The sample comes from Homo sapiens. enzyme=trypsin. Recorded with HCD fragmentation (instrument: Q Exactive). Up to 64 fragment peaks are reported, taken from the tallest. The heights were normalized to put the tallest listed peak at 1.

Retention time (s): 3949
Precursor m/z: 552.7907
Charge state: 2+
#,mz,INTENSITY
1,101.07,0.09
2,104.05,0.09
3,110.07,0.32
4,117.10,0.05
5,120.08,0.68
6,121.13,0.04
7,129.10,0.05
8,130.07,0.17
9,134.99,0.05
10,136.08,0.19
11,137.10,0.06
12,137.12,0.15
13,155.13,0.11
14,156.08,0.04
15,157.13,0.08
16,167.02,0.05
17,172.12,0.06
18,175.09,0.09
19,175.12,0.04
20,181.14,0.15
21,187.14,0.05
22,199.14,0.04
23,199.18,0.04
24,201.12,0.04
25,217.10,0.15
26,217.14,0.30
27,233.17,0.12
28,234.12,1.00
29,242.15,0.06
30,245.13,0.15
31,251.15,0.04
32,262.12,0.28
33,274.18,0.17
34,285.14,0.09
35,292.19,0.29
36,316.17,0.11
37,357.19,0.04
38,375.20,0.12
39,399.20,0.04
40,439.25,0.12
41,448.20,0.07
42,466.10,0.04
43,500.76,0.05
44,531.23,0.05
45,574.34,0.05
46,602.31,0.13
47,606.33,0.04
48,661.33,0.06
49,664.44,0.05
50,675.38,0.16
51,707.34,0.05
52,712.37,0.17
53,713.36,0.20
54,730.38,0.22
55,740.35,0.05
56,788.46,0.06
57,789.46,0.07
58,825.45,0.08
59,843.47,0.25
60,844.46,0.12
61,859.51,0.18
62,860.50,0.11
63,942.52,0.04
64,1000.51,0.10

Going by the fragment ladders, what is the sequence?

The precursor at m/z 552.7907, charge 2+, has a neutral mass of 1103.567 Da.

y ladder from the C-terminus, baseline water + proton = 19.018:
y1 155.13: +136.11 = K(+8.01)
y2 292.19: +137.06 = H
y3 439.25: +147.06 = F
y4 602.31: +163.06 = Y
y5 730.38: +128.07 = Q
y6 843.47: +113.09 = L/I
From the final y ion to the full peptide (MH+): 261.10 = a gap consistent with F + N

b series from the N-terminal end, starting value H+ (1.007):
b2 262.12: +261.11 = a gap consistent with F + N
b3 375.20: +113.08 = L/I

That gives <gap 261.11>LQYFHK[+8.0142]; these steps do not settle the rest. I and L are not distinguished.

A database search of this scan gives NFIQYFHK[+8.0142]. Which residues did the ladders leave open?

Gap 261.11 -> NF (261.111)
Total: 1103.564 Da calculated, 1103.567 Da from the precursor.

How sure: 0.99
Explained peaks: 234.12 a2; 120.08 Imm-F; 110.07 Imm-H; 292.19 y2; 262.12 b2; 843.47 y6; 730.38 y5; 713.36 y5-NH3; 136.08 Imm-Y; 274.18 y2-H2O; 137.12 y1-H2O; 602.31 y4; 375.20 b3; 439.25 y3; 155.13 y1; 285.14 int(FH); 101.07 Imm-Q; 448.20 int(YFH); 242.15 int(IQ); 357.19 b3-H2O